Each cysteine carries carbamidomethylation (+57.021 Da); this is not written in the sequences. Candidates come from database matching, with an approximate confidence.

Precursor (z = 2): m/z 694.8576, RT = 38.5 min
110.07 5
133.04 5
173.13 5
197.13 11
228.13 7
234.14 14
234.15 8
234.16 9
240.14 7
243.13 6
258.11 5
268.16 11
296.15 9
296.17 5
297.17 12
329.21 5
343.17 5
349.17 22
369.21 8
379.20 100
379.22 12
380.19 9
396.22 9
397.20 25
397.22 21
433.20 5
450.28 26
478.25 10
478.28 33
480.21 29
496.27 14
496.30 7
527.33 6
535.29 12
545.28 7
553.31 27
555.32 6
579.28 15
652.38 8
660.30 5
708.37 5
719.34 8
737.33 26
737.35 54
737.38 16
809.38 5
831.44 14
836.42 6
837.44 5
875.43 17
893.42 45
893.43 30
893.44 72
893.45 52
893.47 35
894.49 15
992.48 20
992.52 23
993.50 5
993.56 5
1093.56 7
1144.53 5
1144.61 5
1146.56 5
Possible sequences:
1) [-17.0265]-QALTVGVGTVMDSK, 99%
Chemical formula: C59H101N15O21S; Calculated monoisotopic mass: 1387.7017 Da; Error: -0.8 ppm; Backbone bonds with an ion: 9 of 13; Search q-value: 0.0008; Precursor neutral mass: 1387.701 Da
Fragment annotation:
234.14: y2
268.16: a3
296.15: b3
349.17: y3
369.21: a4
379.20: b4-H2O
380.19: b4-NH3
397.20: b4
480.21: y4
496.27: b5
535.29: b6-H2O
553.31: b6
579.28: y5
652.38: b7
719.34: y7-H2O
737.35: y7
836.42: y8
875.43: y9-H2O
893.44: y9
992.52: y10
1093.56: y11

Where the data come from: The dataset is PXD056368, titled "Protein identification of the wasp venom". Experimental condition: organism: Vespa mandarinia; material: venom sac (female wasp); extract: acetone-precipitated protein, SDS-PAGE in-gel tryptic digest. The digesting enzyme was trypsin. MS used: TripleTOF 5600+.